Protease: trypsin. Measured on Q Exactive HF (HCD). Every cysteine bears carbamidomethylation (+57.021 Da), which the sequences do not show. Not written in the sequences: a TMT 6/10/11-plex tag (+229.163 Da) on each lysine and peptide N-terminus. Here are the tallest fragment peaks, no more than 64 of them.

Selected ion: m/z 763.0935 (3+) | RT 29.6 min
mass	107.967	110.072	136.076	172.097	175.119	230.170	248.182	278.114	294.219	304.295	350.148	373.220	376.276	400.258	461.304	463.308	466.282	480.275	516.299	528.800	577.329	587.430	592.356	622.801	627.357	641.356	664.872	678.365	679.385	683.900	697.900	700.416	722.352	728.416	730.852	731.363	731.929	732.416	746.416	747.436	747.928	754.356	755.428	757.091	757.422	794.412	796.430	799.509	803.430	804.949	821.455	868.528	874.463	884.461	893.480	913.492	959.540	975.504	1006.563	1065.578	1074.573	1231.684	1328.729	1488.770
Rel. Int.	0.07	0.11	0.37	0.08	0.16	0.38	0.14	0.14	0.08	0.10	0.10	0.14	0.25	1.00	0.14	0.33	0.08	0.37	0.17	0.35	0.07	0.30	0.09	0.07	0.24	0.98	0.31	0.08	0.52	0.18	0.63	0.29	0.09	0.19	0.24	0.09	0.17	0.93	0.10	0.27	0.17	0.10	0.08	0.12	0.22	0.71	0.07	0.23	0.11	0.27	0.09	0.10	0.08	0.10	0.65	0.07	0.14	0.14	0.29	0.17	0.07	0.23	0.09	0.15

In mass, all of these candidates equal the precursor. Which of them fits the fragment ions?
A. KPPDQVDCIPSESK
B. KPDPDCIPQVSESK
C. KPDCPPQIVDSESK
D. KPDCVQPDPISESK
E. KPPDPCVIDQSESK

The answer is C. Per candidate, the matched b and y ions number 7 for A, 10 for B, 23 for C, 14 for D and 8 for E.

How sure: 0.99
Matched peaks:
  376.276 y1
  463.308 y2
  592.356 y3
  679.385 y4
  794.412 y5
  893.480 y6
  1006.563 y7
  1231.684 y9
  1328.729 y10
  664.872 y10^2+
  1488.770 y11
  587.430 b1
  294.219 b1^2+
  799.509 b3
  400.258 b3^2+
  959.540 b4
  480.275 b4^2+
  528.800 b5^2+
  577.329 b6^2+
  641.356 b7^2+
  697.900 b8^2+
  747.436 b9^2+
  804.949 b10^2+
  796.430 b10-17^2+
  757.091 parent-18^3+
  757.422 parent-17^3+
  230.170 whole tag